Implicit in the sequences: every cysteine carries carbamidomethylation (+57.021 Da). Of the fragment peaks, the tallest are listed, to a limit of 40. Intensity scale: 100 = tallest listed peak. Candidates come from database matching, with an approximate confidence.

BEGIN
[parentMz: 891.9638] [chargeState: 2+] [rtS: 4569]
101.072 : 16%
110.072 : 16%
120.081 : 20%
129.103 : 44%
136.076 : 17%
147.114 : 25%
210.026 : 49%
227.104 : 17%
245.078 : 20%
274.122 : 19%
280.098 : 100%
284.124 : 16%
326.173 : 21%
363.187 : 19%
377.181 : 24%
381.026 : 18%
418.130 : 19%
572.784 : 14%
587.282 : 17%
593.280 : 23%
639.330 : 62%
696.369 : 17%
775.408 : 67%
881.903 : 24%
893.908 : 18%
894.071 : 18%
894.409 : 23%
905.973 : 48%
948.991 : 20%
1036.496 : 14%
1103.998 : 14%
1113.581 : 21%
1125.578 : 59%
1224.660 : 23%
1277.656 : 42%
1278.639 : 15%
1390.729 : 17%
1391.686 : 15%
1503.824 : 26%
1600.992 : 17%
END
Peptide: TAGFVKPFTEAQLLCT
Estimated confidence: 0.65
Precursor neutral mass: 1781.913 Da
Peaks accounted for: immonium Q (101.072), immonium F (120.081), y2 (280.098), b4 (377.181), b12(2+) (639.330), b12 (1277.656), b13 (1390.729), b14 (1503.824)

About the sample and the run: Sample organism: Homo sapiens. Peptides were produced with trypsin as the protease. Instrument used: Q Exactive. Fragmentation used: HCD.